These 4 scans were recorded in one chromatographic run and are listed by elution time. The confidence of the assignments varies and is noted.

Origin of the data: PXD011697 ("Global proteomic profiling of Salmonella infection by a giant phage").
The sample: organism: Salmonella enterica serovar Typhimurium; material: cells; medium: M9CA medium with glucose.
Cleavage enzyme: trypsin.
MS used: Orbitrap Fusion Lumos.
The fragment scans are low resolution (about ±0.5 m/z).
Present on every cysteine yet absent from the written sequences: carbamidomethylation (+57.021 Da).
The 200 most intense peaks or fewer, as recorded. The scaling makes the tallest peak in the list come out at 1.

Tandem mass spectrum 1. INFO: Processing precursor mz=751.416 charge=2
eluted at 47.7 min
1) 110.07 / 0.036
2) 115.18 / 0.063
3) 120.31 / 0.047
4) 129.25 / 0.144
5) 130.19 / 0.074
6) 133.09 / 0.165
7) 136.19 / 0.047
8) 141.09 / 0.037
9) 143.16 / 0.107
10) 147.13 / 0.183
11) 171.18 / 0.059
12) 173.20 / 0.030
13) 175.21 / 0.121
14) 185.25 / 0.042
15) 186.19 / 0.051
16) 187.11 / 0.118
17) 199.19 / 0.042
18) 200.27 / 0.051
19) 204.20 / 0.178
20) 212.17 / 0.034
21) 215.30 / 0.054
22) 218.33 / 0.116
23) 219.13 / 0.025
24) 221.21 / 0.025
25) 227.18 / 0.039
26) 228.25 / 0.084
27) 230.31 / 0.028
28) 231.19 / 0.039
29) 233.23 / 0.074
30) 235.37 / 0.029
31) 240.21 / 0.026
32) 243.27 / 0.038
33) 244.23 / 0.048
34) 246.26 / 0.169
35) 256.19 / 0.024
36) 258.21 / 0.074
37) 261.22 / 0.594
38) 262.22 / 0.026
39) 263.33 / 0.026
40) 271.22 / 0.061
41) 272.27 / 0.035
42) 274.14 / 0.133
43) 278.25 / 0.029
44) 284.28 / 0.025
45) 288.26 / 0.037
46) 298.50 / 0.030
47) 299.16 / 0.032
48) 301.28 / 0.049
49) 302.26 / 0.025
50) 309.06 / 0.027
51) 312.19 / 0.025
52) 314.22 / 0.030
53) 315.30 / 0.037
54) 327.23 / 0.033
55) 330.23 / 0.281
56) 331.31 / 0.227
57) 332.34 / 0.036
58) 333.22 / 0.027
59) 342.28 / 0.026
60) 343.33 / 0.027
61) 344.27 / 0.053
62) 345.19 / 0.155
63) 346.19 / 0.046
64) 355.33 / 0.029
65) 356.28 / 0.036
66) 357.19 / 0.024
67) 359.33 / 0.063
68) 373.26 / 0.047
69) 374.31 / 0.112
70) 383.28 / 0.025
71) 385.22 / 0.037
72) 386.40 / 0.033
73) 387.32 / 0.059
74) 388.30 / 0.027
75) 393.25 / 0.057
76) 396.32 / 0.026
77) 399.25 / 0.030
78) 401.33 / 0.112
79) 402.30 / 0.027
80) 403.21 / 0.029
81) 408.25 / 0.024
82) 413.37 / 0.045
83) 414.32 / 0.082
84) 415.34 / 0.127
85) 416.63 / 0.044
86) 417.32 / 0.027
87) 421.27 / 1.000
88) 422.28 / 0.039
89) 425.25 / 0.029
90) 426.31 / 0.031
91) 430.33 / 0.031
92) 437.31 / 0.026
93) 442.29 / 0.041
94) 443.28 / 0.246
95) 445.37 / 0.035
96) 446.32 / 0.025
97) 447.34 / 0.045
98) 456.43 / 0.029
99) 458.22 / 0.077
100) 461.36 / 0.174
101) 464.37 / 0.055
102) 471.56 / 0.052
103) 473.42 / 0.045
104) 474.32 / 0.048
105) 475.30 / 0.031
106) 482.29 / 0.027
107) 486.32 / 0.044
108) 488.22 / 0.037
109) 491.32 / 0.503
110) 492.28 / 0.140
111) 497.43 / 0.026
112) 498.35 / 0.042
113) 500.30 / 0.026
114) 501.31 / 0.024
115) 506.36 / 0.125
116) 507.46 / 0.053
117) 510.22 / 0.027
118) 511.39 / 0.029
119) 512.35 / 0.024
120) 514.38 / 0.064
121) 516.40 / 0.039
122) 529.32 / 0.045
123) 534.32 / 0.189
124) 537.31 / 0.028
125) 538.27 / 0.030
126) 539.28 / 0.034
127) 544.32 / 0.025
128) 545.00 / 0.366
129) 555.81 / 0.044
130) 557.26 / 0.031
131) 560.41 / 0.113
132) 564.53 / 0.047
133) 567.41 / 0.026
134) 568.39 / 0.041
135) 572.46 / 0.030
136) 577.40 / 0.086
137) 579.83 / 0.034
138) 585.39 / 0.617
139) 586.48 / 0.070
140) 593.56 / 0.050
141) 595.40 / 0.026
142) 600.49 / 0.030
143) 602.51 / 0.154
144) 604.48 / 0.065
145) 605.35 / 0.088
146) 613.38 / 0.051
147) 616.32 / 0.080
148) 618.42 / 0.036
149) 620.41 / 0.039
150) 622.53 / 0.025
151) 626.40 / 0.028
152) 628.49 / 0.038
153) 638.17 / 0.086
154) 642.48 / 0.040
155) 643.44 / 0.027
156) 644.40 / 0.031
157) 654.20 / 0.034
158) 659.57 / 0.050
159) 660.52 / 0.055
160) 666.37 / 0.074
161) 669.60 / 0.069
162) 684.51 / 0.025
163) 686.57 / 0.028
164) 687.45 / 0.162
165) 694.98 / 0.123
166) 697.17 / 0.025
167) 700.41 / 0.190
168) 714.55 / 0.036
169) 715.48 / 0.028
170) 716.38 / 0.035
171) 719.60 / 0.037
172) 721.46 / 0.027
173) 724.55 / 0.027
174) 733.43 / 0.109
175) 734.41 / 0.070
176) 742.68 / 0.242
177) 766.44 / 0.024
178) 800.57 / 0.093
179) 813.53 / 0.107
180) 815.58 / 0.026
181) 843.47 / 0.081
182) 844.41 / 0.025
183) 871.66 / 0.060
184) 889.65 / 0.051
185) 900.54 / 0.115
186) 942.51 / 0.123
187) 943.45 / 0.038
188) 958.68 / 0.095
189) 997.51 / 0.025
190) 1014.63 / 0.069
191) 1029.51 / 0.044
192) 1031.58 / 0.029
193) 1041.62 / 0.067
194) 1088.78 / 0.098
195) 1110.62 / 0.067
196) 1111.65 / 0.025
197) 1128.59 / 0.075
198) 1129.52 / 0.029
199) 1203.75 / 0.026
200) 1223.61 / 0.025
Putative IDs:
- LGGADGK(+14.02)TEVVSIGGK: 0.60
- LGGADGKTE(+14.02)VVSIGGK: 0.30
Localization is not certain.
Assignments, taking the likeliest candidate: y1-H2O (129.25) | a2 (143.16) | y1 (147.13) | b2 (171.18) | y2-NH3 (187.11) | y2 (204.20) | b3 (228.25) | y3 (261.22) | b4 (299.16) | y4 (374.31) | b5-H2O (396.32) | b5 (414.32) | a6 or y5-H2O (443.28) | y5 (461.36) | y11(2+) (545.00) | y6 (560.41) | a7 (585.39) | b7-H2O (595.40) | y12(2+) (602.51) | b7 (613.38) | y13(2+) (638.17) | y7 (659.57) | y15(2+) (694.98) | precursor-H2O(2+) (742.68) | b9 (843.47) | b9 iso1 (844.41) | b10 (942.51) | b10 iso1 (943.45) | b11 (1041.62) | y11 (1088.78) | b12 (1128.59) | b12 iso1 (1129.52) | y12 (1203.75)

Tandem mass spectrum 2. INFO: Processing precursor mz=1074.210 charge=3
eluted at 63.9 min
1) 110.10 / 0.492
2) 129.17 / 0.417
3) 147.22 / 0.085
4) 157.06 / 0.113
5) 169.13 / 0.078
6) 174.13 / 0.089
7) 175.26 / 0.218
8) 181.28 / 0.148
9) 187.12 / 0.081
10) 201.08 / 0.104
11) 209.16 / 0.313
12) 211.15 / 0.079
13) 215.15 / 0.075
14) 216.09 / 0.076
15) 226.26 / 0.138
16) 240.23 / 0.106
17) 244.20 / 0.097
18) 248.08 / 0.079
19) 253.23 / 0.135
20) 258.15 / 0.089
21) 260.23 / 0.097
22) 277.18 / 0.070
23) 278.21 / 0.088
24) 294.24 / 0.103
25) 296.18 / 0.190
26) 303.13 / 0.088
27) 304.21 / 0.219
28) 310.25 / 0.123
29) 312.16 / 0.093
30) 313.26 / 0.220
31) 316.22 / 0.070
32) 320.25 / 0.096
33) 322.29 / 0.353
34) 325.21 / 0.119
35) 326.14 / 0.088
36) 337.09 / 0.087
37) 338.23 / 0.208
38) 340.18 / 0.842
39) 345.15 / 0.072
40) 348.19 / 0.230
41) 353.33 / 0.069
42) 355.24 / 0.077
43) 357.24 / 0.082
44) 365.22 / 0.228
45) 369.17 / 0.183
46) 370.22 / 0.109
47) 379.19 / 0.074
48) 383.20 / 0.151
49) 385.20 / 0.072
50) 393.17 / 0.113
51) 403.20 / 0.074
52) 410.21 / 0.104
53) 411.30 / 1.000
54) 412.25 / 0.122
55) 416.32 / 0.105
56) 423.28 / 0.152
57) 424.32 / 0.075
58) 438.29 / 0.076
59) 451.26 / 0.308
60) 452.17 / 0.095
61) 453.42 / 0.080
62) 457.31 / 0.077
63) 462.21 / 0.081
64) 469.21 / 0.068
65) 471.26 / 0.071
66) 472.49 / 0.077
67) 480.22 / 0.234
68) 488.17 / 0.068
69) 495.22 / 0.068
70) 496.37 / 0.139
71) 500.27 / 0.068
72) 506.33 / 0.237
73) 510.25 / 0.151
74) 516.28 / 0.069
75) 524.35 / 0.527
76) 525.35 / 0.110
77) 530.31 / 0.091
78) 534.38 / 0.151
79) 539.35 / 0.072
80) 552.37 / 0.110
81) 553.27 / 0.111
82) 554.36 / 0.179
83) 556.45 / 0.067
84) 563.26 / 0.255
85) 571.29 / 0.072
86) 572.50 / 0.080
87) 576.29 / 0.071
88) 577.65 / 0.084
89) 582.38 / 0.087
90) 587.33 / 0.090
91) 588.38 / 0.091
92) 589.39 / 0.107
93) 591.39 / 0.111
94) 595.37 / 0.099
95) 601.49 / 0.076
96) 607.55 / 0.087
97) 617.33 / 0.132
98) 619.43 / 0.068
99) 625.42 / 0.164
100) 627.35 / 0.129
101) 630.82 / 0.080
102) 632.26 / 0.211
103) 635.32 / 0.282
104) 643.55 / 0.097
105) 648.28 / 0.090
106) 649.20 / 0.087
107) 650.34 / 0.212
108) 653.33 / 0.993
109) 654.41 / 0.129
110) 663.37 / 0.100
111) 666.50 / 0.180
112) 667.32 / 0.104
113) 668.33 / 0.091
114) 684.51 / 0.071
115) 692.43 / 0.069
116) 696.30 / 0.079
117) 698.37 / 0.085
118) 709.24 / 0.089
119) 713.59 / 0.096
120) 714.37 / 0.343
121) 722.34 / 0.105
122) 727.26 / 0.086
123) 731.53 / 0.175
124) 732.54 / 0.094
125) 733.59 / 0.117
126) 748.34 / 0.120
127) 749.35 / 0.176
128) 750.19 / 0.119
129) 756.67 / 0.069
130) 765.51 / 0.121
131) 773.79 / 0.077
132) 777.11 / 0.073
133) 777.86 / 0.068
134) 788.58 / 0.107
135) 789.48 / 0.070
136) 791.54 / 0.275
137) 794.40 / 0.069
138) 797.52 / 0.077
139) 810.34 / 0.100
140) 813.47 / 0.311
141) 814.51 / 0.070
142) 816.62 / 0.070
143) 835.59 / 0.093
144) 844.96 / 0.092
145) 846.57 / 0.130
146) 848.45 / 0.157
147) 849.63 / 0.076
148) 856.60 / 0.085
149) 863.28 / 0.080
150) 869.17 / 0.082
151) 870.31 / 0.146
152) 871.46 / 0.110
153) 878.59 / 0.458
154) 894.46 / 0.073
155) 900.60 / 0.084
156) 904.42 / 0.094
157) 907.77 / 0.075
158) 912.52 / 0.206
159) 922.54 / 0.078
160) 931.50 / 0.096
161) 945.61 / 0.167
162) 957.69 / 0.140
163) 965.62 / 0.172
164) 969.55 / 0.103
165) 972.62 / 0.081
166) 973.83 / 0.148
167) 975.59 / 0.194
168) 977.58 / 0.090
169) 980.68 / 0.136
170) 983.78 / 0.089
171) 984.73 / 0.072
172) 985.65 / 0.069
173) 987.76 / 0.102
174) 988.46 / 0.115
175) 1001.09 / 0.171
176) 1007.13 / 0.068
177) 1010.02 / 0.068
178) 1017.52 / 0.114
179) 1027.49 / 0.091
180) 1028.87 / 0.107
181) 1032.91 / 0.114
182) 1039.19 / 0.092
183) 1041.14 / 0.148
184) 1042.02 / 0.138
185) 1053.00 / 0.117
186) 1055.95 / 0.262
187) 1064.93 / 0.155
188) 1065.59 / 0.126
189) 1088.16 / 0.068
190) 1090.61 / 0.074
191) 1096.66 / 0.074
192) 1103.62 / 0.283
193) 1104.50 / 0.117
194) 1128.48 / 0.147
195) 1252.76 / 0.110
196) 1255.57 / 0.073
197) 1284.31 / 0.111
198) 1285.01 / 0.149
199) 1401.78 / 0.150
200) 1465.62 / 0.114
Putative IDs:
- TTHALEPSKPLAHDEKPITIEVVSM(+15.99)DW(+31.99)K: 0.90
Assignments: Imm-H (110.10) | y1-H2O (129.17) | y1 (147.22) | b3-H2O (322.29) | b3 (340.18) | y2-NH3 (348.19) | y2 (365.22) | b4 (411.30) | b4 iso1 (412.25) | y3-H2O (462.21) | y3 (480.22) | b5-H2O (506.33) | b5 (524.35) | b5 iso1 (525.35) | b11(2+) (588.38) | y4 (627.35) | b6-H2O (635.32) | b6 (653.33) | b6 iso1 (654.41) | b13(2+) (692.43) | y5-H2O (696.30) | y5 (714.37) | y6 (813.47) | b16(2+) (878.59) | y7-H2O (894.46) | y7 (912.52) | b9 (965.62) | b18(2+) (983.78) | b20(2+) (1090.61) | y10 (1255.57)

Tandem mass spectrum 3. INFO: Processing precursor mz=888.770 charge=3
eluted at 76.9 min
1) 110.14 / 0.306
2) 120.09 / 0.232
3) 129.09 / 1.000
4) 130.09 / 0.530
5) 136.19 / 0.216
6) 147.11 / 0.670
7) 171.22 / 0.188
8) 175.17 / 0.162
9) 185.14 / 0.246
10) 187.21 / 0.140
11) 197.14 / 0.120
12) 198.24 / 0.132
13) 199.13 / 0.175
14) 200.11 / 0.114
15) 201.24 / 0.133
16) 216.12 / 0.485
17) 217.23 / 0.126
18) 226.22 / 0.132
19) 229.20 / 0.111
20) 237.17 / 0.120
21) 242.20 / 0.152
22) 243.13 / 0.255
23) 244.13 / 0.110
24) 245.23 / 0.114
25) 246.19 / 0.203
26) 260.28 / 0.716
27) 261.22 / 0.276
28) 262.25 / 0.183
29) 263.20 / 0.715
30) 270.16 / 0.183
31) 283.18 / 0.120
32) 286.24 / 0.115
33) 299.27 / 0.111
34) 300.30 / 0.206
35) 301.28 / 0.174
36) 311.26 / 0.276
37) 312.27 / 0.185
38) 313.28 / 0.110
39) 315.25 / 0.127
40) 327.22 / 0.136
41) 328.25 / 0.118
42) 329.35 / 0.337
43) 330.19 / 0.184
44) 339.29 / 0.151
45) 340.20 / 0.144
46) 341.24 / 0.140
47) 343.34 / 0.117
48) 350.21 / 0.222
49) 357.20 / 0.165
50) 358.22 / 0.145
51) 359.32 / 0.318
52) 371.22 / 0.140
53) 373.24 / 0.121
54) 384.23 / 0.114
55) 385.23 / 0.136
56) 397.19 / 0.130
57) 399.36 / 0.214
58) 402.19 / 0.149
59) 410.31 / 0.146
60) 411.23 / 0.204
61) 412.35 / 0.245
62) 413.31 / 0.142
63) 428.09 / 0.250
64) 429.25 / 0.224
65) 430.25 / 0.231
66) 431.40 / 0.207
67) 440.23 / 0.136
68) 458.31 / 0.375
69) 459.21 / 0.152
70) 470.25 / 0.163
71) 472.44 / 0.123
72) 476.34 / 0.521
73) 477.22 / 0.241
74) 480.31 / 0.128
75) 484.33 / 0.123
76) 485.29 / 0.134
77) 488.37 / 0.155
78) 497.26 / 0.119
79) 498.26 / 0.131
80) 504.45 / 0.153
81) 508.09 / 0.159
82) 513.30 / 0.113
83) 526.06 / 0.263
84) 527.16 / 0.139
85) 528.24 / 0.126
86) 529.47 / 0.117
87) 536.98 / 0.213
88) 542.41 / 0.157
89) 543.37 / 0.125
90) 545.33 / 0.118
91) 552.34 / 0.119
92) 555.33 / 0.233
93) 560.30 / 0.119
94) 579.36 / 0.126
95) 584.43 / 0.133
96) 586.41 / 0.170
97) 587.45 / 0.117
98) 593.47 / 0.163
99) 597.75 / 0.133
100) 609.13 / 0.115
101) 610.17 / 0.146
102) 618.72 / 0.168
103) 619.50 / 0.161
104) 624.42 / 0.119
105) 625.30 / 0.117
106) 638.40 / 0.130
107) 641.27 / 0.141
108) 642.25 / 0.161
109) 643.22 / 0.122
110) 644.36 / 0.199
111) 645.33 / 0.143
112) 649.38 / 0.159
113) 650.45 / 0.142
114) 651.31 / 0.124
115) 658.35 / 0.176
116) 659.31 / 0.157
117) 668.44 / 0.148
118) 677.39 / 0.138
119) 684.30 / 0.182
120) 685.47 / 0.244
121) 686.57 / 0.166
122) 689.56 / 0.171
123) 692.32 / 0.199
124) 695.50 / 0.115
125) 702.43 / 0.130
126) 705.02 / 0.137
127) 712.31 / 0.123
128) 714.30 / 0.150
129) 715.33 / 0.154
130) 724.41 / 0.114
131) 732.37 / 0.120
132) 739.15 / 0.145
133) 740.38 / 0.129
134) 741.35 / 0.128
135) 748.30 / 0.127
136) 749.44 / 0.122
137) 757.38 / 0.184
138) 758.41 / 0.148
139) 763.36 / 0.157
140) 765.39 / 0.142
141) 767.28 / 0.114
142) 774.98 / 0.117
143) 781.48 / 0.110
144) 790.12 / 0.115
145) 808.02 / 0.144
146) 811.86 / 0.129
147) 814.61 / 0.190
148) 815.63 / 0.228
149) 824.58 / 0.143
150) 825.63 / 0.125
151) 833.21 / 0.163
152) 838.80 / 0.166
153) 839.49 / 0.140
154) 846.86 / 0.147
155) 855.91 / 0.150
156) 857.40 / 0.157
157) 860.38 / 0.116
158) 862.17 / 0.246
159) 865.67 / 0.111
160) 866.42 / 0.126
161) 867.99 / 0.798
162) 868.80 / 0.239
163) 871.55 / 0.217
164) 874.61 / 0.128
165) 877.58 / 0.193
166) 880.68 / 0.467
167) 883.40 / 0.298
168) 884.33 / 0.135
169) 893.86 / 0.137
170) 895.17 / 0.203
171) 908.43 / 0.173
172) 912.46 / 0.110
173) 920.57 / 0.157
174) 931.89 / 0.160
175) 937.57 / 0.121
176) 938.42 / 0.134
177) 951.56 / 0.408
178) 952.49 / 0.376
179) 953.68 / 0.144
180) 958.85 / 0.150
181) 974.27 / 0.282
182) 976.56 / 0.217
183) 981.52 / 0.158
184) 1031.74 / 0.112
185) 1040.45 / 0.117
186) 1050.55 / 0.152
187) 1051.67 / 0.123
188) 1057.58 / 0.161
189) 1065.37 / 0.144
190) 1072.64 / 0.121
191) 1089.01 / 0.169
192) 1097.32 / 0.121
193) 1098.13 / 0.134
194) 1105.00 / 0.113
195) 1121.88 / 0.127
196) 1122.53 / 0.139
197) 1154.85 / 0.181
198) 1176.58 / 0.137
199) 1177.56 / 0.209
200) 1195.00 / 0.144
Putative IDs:
- SKLENMFANM(+31.99)TEGEVHEVNIVLK: 0.75
- SKLENM(+31.99)FANMTEGEVHEVNIVLK: 0.10
Localization is not certain.
Assignments, taking the likeliest candidate: Imm-H (110.14) | Imm-F (120.09) | y1-H2O (129.09) | y1 (147.11) | b2 (216.12) | y2 (260.28) | b3-H2O (311.26) | b3 (329.35) | y3 (359.32) | b4 (458.31) | b4 iso1 (459.21) | y4 (472.44) | y8(2+) (476.34) | y5 (586.41) | y6 (685.47) | b14(2+) (808.02) | y7 (814.61) | y14(2+) (815.63) | b15(2+) (857.40) | y8 (951.56) | y17(2+) or b17-H2O(2+) (981.52)

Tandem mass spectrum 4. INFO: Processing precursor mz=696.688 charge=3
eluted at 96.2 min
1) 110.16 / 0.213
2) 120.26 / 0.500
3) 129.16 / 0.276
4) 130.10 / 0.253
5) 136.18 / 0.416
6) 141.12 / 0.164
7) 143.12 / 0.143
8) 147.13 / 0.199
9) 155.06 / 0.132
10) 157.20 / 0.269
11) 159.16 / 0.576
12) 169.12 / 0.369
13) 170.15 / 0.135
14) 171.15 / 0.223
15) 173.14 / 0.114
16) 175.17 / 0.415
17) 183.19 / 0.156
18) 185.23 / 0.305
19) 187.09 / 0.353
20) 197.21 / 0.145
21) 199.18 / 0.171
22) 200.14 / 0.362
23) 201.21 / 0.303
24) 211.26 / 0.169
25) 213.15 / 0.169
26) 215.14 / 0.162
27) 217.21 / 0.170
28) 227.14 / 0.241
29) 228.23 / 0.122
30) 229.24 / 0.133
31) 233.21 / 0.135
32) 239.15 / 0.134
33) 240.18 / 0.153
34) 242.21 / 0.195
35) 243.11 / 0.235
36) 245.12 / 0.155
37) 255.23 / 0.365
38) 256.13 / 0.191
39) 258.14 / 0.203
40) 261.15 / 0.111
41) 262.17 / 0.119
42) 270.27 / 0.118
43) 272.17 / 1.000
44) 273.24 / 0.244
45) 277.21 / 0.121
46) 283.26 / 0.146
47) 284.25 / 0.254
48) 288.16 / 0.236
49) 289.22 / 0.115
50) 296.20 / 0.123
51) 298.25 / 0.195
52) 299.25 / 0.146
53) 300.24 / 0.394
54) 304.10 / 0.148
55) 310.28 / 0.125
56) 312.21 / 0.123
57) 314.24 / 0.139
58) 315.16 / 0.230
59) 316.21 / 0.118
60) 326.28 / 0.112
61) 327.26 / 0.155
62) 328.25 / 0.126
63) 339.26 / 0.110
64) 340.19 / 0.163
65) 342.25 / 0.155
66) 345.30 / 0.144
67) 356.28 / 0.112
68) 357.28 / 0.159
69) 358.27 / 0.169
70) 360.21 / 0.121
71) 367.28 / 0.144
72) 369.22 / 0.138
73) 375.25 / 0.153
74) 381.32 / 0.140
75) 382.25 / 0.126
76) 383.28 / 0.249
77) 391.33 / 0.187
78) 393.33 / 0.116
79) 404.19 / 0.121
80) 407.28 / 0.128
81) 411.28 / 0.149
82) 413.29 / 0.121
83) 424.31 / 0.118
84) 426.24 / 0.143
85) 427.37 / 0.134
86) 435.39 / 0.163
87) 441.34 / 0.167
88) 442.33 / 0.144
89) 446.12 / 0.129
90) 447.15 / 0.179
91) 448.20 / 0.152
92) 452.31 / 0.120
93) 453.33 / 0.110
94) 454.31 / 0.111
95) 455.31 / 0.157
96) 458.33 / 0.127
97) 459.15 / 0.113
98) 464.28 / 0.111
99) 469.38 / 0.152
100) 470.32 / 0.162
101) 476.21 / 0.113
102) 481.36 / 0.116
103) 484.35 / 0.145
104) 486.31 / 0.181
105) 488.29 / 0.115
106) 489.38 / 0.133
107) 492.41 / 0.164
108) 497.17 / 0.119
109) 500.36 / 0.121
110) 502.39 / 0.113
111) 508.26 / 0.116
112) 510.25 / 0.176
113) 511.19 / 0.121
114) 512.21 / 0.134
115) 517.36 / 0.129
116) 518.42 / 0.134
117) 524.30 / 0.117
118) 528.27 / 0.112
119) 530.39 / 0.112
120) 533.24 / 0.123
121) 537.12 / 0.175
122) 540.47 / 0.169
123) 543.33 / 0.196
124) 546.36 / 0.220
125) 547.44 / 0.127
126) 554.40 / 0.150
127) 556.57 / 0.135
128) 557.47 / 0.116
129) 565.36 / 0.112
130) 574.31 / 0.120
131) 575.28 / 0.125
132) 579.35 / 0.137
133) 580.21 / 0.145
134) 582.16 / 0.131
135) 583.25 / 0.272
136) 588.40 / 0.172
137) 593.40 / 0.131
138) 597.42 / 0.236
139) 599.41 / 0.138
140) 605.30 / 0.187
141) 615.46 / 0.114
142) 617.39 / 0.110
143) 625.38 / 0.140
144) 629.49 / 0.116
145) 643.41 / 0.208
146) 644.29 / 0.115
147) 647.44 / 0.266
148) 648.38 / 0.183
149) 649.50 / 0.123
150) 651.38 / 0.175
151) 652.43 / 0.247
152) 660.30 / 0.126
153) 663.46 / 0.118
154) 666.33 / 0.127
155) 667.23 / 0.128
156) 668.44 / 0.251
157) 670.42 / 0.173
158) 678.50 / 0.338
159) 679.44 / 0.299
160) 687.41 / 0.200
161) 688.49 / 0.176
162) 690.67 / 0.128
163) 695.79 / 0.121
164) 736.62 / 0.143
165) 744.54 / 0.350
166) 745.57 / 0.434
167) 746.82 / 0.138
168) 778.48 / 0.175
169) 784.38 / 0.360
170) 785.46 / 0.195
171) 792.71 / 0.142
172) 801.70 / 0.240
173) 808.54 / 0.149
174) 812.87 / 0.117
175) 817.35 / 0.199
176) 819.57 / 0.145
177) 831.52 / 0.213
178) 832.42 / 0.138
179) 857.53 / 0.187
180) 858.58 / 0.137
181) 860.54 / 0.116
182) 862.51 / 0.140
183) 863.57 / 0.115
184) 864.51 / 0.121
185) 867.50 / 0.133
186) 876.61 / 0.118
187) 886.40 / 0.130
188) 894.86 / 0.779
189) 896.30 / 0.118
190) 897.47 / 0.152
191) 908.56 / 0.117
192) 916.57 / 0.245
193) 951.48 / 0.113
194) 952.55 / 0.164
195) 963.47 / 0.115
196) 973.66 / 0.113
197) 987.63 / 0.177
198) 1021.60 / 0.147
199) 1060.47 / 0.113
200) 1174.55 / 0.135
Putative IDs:
- WIGELWQNYLHTVSANR via the M+1 peak: 0.95
Assignments: Imm-H (110.16) | Imm-Y (136.18) | Imm-W (159.16) | y1 (175.17) | a2 (272.17) | b2 (300.24) | b3 (357.28) | y3 (360.21) | y4 (447.15) | b4 (486.31) | y5 (546.36) | b5 (599.41) | y6 (647.44) | y7 (784.38) | y13(2+) (801.70) | y15(2+) (894.86) | y8 (897.47) | y10 (1174.55)